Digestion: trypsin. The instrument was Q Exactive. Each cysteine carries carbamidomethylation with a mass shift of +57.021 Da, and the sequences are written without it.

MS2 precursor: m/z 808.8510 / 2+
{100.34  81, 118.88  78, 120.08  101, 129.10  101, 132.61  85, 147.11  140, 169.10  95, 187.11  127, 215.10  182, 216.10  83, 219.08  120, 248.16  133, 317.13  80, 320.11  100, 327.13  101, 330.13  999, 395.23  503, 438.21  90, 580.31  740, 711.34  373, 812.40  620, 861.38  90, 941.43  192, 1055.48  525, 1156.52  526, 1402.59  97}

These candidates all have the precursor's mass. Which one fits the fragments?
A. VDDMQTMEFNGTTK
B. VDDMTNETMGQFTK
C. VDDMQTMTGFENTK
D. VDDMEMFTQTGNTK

It's B: VDDMTNETMGQFTK. b and y ions with a match: 6 for A, 12 for B, 6 for C and 6 for D.

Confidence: near certain
Matched peaks: 120.08 [immonium F], 129.10 [y1-H2O], 147.11 [y1], 187.11 [a2], 215.10 [b2], 216.10 [internal TN], 248.16 [y2], 317.13 [internal MGQ], 330.13 [b3], 395.23 [y3], 580.31 [y5], 711.34 [y6], 812.40 [y7], 941.43 [y8], 1055.48 [y9], 1156.52 [y10], 1402.59 [y12]